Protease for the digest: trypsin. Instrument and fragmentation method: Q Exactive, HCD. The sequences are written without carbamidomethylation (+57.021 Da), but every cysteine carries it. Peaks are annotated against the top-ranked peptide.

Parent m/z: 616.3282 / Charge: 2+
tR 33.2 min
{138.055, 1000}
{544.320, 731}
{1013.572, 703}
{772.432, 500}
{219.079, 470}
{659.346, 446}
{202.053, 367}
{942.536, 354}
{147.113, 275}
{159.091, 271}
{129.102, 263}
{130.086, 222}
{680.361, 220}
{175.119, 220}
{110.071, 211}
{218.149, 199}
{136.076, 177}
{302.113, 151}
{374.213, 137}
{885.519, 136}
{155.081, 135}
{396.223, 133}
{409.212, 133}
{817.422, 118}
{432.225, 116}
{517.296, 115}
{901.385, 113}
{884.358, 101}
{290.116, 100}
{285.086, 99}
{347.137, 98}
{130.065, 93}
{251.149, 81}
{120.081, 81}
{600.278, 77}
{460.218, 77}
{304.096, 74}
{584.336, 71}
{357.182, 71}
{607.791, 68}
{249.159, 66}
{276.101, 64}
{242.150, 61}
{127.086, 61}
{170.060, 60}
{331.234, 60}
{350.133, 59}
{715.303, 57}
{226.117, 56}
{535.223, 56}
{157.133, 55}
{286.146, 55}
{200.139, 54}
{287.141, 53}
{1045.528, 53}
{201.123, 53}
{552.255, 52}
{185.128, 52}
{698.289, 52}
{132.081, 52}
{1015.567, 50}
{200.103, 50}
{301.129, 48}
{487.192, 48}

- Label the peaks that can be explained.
  175.119 [y1], 374.213 [y3], 544.320 [y5], 659.346 [y6], 772.432 [y7], 885.519 [y8], 942.536 [y9], 1013.572 [y10], 219.079 [b2], 290.116 [b3], 347.137 [b4], 460.218 [b5], 155.081 [b2-64], 226.117 [b3-64], 396.223 [b5-64], 432.225 [a5], 242.150 [int AGL], 276.101 [int M[Oxidation]AG]

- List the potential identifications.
  AM[Oxidation]AGLIDGIAQR
Match probability: 99%

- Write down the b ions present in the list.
  b2, b3, b4 and b5.

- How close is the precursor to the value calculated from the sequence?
  The m/z should be 616.3268 in theory, so the error is +2.3 ppm.

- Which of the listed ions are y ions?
  y1, y3, y5, y6, y7, y8, y9 and y10.

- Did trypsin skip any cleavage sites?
  Missed sites: 0.